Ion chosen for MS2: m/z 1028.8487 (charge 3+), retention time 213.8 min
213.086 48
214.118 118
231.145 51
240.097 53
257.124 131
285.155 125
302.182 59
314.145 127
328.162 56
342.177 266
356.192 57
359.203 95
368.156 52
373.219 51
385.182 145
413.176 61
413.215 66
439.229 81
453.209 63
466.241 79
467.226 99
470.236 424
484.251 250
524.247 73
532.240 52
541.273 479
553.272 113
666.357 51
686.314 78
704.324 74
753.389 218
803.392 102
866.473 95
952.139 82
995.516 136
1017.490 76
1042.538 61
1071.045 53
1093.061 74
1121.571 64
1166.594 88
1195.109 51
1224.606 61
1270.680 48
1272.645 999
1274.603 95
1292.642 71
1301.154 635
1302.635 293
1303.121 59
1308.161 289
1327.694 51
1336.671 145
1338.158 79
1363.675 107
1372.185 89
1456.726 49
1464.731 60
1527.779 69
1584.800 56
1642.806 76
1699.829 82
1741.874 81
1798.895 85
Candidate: (cam)-VGQQAPDFTATAVVDQEFKEISLSQYR
Chance of being right: 85%
PTMs: carbamidomethylation on the N-terminus; Chemical formula: C136H210N36O46; Precursor mass error: +1.4 ppm; Matched intensity: 65%; Bond coverage: 17 of 26; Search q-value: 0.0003; Measured neutral mass: 3083.524 Da
Fragment ions: 213.09: int. PD; 214.12: b2; 257.12: int. QQ; 314.15: int. GQQ; 328.16: int. QQA; 342.18: b3; 385.18: int. GQQA; 453.21: b4-NH3; 466.24: y3; 470.24: b4; 524.25: b5-NH3; 532.24: int. PDFTA; 541.27: b5; 553.27: y4; 666.36: y5; 753.39: y6; 866.47: y7; 995.52: y8; 1042.54: y18^2; 1093.06: y19^2; 1270.68: y10; 1272.65: y22^2; 1301.15: b24-H2O^2; 1308.16: y23^2; 1363.68: y24-NH3^2; 1372.19: y24^2; 1464.73: y26^2; 1527.78: y12; 1642.81: y13; 1741.87: y14

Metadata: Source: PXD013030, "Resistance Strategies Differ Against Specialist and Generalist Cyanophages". The sample: organism: Synechococcus; treatment: cyanophage infection. Digestion of the proteins employed trypsin. The measurements used Q Exactive as the mass spectrometer and HCD for fragmentation.